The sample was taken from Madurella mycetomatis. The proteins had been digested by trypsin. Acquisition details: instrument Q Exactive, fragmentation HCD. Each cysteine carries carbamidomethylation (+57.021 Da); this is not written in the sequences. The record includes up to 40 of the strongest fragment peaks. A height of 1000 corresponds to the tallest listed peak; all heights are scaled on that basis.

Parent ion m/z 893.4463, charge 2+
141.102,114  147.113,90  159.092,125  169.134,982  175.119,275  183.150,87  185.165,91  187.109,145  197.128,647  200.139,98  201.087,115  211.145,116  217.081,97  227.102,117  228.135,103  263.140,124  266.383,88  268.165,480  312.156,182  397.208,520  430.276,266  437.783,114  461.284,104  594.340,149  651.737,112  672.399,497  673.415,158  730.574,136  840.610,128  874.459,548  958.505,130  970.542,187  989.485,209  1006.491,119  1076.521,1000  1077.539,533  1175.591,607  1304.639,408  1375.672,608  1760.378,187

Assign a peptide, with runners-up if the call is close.
DVPVAEVSDSDIEAALR [99%]

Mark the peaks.
* 169.134 = int. VP-CO
* 175.119 = y1
* 187.109 = a2
* 197.128 = int. VP
* 201.087 = int. AE
* 268.165 = int. PVA
* 312.156 = b3
* 397.208 = int. PVAE
* 430.276 = y4
* 672.399 = y6
* 874.459 = y8
* 989.485 = y9
* 1076.521 = y10
* 1175.591 = y11
* 1304.639 = y12
* 1375.672 = y13